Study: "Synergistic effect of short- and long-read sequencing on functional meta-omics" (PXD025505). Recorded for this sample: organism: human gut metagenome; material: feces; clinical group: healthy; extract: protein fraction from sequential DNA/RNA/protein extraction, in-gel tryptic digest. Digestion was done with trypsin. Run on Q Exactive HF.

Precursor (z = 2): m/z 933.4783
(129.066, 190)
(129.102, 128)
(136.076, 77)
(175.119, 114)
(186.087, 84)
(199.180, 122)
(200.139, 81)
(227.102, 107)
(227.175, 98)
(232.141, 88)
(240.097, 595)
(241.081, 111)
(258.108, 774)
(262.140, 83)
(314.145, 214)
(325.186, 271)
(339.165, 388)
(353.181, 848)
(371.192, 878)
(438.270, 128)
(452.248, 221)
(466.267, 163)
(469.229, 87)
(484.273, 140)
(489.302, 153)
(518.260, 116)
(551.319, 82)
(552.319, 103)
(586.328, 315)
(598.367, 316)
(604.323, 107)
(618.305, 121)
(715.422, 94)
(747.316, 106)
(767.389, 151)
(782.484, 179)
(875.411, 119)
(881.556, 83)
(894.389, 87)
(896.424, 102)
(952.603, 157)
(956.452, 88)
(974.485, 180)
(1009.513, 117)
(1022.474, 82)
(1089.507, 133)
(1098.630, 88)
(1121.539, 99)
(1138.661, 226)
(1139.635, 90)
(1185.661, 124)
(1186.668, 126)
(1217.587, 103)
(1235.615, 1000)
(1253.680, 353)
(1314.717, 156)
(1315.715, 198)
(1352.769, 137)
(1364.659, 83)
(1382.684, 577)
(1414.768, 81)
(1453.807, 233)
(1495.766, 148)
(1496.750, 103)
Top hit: EQIIFPEIEYDKVDK, possible; EQLIFPEIEYDKVDK, possible
Leucine and isoleucine cannot be told apart here.
Precursor neutral mass: 1864.942 Da
Fragment matches for the first candidate:
ion	m/z
y1-H2O	129.102
imm Y	136.076
int. II-CO	199.180
int. PE	227.102
int. II	227.175
b2-H2O	240.097
b2-NH3	241.081
b2	258.108
y2	262.140
b3-H2O	353.181
b3	371.192
b4-H2O	466.267
int. PEIE	469.229
b4	484.273
y4	489.302
y5-H2O	586.328
y5	604.323
y10²⁺	618.305
int. PEIEYD	747.316
y6	767.389
y7	896.424
y8	1009.513
y9-NH3	1121.539
y10-H2O	1217.587
y10	1235.615
y11-H2O	1364.659
y11	1382.684
y12	1495.766